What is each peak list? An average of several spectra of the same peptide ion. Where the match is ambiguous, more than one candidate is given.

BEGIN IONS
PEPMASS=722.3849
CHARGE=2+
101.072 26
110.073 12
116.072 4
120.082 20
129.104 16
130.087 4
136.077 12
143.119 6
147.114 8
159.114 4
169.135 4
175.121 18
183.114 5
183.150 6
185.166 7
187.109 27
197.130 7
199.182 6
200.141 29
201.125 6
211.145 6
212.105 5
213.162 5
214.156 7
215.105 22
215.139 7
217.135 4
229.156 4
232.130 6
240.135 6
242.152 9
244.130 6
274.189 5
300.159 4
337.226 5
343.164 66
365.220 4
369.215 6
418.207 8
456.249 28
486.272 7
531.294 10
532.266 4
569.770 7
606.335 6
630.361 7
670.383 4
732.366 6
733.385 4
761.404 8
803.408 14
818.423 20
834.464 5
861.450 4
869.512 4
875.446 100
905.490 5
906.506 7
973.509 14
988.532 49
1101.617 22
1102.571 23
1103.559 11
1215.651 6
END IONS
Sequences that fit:
  DVQLLGGMVLNER [high]
From protein: Protein translocase subunit SecA (secA, P10408)
Protein positions: 85-97
Stretches of unproven order: D1-V2, N11-E12
Peak labels: 175.12 is y1, 418.21 is y3, 531.29 is y4, 630.36 is y5, 761.40 is y6, 818.42 is y7, 875.45 is y8, 988.53 is y9, 1101.62 is y10, 215.11 is b2, 343.16 is b3, 456.25 is b4, 606.34 is y11-H2O^2, 187.11 is a2, 185.17 is int(VL-CO), 213.16 is int(VL), 214.16 is int(QL-CO), 242.15 is int(QL), 101.07 is imm. Q

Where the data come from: Sampled organism(s): Escherichia coli. Dissociation method: HCD.